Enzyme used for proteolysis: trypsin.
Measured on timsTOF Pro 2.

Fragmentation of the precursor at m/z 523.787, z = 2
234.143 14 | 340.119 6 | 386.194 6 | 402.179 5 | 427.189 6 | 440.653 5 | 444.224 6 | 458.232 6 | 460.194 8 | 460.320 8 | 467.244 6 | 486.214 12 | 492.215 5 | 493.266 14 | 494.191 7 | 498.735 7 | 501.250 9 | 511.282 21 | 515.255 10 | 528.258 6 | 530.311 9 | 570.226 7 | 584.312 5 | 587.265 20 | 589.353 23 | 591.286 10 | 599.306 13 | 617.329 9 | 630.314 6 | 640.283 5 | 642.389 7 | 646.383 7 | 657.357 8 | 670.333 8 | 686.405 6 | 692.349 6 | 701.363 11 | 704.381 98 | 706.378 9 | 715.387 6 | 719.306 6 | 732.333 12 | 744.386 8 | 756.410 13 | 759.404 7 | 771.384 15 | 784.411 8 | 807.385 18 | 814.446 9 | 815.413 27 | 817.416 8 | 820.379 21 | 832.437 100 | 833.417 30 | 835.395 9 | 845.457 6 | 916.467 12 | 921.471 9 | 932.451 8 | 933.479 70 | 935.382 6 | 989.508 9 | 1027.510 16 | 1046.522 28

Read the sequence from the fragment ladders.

In neutral form, the 2+ precursor at m/z 523.787 has a mass of 1045.559 Da.

y series, read from the C-terminus, beginning at water plus a proton (19.018):
y2 234.143: +215.125 = perhaps K + S (order unknown)
y4 460.320: +226.177 = perhaps L/I + L/I
y5 589.353: +129.033 = E
y6 704.381: +115.028 = D
y7 832.437: +128.056 = Q
y8 933.479: +101.042 = T
From the final y ion to the whole peptide (MH+): 113.09 = L/I

b ions: N-terminus first, starting mass one proton (1.007):
b? 458.232: +457.225 = a gap, left open
b? 587.265: +129.033 = E

Reading, N- to C-terminus: LTQDE[gap 226.177][gap 215.125] (unresolved stretches are given as masses). L stands for leucine or isoleucine, which have the same mass.

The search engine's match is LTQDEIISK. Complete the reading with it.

II accounts for the 226.177 gap (calc. 226.168).
SK accounts for the 215.125 gap (calc. 215.127).
The peptide's calculated mass is 1045.566 Da.

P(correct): 99%
Interpreted peaks: 234.143 = y2 +SK, 460.320 = y4 +II, 589.353 = y5 +E, 704.381 = y6 +D, 832.437 = y7 +Q, 933.479 = y8 +T, 467.244 = y8 2+, 458.232 = b4, 587.265 = b5 +E, 815.413 = y7-NH3, 916.467 = y8-NH3, 486.214 = int QDEI